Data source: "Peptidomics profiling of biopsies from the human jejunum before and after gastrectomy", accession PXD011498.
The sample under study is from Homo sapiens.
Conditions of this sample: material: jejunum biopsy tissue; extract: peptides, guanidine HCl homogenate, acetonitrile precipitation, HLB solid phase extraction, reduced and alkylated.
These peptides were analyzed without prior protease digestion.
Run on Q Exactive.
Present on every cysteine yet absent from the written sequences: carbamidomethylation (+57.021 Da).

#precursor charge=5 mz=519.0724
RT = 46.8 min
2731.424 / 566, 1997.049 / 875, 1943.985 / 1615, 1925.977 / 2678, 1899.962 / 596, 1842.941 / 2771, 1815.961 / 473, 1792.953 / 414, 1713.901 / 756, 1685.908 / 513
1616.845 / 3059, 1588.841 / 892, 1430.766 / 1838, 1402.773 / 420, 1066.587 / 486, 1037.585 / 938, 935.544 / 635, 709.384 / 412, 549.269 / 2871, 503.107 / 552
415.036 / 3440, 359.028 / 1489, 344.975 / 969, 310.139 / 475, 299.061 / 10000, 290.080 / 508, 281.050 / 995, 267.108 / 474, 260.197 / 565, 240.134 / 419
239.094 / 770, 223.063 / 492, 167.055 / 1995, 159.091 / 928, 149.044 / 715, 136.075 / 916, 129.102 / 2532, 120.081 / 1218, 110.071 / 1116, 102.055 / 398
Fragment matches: 260.197 -> y2 +KI | 549.269 -> y4 +CE | 267.108 -> b2 +HE | 709.384 -> b5 +WKK | 935.544 -> b7 +LI | 1066.587 -> b8 +M | 1430.766 -> b11 +VQH | 1616.845 -> b12 +W | 1713.901 -> b13 +P | 1842.941 -> b14 +E | 1943.985 -> b15 +T | 1925.977 -> b15-H2O | 1402.773 -> a11 | 1685.908 -> a13 | 102.055 -> E immonium | 110.071 -> H immonium | 159.091 -> W immonium
Peptide candidates:
#1 HEWKKLIMVQHWPETVCEKI, firm, 99%
Elemental formula: C119H183N31O30S2
Calculated mass: 2590.3189 Da
Precursor mass error: +2.6 ppm
Share of listed intensity explained: 40%
Backbone bonds with an ion: 11 of 19